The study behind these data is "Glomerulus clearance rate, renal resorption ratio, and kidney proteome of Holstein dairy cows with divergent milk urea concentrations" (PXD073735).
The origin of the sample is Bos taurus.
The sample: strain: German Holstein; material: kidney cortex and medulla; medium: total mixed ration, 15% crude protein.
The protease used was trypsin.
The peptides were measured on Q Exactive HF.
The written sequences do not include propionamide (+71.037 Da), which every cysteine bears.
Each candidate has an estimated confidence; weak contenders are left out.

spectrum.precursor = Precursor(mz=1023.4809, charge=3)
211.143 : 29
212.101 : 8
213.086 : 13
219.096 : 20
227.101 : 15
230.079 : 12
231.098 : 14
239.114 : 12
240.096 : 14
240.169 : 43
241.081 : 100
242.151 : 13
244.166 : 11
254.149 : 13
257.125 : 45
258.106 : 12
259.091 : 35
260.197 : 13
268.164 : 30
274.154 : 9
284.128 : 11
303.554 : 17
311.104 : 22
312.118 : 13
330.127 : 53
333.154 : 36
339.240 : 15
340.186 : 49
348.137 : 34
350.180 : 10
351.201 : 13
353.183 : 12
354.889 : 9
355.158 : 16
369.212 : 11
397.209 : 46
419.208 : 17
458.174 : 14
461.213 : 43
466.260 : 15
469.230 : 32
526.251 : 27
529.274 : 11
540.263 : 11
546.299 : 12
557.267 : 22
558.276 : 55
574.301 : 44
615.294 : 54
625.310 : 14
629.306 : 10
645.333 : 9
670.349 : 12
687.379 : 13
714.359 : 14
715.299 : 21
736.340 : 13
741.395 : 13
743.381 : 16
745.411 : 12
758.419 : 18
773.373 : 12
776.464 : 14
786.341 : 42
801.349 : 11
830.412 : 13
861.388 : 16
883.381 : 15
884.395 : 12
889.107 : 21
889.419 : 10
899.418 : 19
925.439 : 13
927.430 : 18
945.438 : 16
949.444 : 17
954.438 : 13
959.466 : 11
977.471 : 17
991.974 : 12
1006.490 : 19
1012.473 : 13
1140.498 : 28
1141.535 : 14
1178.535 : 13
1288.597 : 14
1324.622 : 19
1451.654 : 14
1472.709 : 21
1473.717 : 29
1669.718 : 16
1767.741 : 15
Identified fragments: 219.096 [y2+] | 348.137 [y3+] | 558.276 [y5+] | 615.294 [y6+] | 714.359 [y7+] | 861.388 [y8+] | 333.154 [b3+] | 461.213 [b4+] | 574.301 [b5+] | 687.379 [b6+] | 758.419 [b7+] | 1472.709 [b13+] | 949.444 [b17++] | 330.127 [y3-H2O+] | 540.263 [y5-H2O+] | 557.267 [b5-NH3+] | 670.349 [b6-NH3+] | 741.395 [b7-NH3+] | 546.299 [a5+] | 240.096 [int(AGE-H2O)] | 242.151 [int(LAG)] | 254.149 [int(VGP)] | 258.106 [int(AGE)] | 268.164 [int(GPI)] | 340.186 [int(LPE)] | 355.158 [int(PEQ)] | 397.209 [int(GPIE)] | 458.174 [int(FYM(ox))] | 469.230 [int(PIEE)] | 1473.717 [b13+ isotope]
Call: GFQQILAGEYDHLPEQAFYM(ox)VGPIEEA
Chance of being right: 0.98
Modified residues: oxidation on M20 | Calculated monoisotopic mass: 3067.4273 Da | Mass error: -2.1 ppm | Share of listed intensity explained: 42% | Bonds covered: 13 of 26 | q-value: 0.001 | Protein match: ATP synthase F(1) complex catalytic subunit beta, mitochondrial (ATP5F1B, P00829) | Protein positions: 490-516 | Species: Bos taurus | Order not shown by the fragments: G1-Q3, G8-L13, P14-A17, F18-Y19, P23-I24, E26-A27